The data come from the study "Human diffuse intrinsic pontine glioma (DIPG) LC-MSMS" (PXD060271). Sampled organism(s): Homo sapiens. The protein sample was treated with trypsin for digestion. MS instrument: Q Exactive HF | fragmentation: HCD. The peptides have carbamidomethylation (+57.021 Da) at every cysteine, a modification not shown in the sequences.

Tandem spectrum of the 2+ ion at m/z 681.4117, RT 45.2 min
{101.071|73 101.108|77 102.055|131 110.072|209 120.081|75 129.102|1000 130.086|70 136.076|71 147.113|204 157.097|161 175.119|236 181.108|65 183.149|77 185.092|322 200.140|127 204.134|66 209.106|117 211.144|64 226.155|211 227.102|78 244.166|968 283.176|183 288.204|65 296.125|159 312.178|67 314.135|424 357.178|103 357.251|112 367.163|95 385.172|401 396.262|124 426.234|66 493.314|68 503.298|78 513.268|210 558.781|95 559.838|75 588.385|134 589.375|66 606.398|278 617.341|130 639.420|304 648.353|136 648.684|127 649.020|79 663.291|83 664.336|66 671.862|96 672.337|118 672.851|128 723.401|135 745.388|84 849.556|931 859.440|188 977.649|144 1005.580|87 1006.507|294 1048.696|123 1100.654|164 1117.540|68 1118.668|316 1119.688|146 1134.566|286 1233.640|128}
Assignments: 147.11 (y1 +K), 244.17 (y2 +P), 357.25 (y3 +L), 639.42 (y6 +PGK), 849.56 (y8 +PL), 977.65 (y9 +K), 1048.70 (y10 +A), 589.38 (y11(2+) +E), 185.09 (b2 +SP), 314.14 (b3 +E), 385.17 (b4 +A), 513.27 (b5 +K), 723.40 (b7 +PL), 1005.58 (b10 +PGK), 503.30 (b10(2+)), 1118.67 (b11 +L), 559.84 (b11(2+)), 129.10 (y1-H2O), 130.09 (y1-NH3), 226.16 (y2-H2O), 296.13 (b3-H2O), 367.16 (b4-H2O), 1100.65 (b11-H2O), 157.10 (a2), 357.18 (a4), 183.15 (PL-CO internal), 200.14 (AK internal), 211.14 (PL internal), 227.10 (PE internal), 283.18 (PGK internal), 396.26 (LPGK internal), 426.23 (PEAK internal), 493.31 (PLPGK internal), 606.40 (PLPGKL internal), 101.11 (K immonium), 102.06 (E immonium)
ID: SPEAKPLPGKLPK [secure]
Modified residues: none | Calculated monoisotopic mass: 1360.8078 Da | Error: +0.7 ppm | Intensity explained: 70% | Backbone bonds with an ion: 8 of 12 | From protein: 28S rRNA (cytosine(4447)-C(5))-methyltransferase (NOP2, P46087) | Observed mass: 1360.809 Da